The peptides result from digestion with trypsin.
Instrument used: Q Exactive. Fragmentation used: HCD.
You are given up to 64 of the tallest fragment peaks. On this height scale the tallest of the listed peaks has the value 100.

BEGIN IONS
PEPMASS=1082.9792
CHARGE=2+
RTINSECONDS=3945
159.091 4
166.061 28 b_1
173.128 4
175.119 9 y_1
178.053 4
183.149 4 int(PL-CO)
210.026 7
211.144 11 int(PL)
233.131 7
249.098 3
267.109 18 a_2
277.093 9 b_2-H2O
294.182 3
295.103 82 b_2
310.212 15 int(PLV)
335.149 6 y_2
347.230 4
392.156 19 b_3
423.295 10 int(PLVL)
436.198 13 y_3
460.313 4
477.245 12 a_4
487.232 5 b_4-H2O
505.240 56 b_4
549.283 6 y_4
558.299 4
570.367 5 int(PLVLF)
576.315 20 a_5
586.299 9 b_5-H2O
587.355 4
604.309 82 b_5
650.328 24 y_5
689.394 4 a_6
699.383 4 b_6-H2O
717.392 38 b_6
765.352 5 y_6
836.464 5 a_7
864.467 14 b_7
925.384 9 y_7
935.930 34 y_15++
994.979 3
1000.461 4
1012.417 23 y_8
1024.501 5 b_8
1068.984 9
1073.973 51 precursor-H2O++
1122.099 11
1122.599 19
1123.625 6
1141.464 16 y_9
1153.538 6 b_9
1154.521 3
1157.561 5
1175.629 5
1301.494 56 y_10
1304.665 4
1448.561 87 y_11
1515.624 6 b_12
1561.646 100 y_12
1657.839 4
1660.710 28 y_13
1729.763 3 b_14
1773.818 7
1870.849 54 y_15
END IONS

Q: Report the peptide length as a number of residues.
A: The peptide has 17 residues.

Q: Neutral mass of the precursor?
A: Subtract 1.00728 from the m/z and multiply the result by 2: 2163.944 Da.

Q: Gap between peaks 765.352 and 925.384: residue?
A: The gap comes to 160.032. The residue that fits is cysteine (C) with carbamidomethylation, residue mass 160.031.

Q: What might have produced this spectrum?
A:
#1 [Formyl]-HEPLVLFC[Carbamidomethyl]ESC[Carbamidomethyl]DTLTC[Carbamidomethyl]R [85%]

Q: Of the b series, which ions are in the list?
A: b1, b2, b3, b4, b5, b6, b7, b8, b9, b12 and b14.

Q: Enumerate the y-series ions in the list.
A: y1, y2, y3, y4, y5, y6, y7, y8, y9, y10, y11, y12, y13 and y15.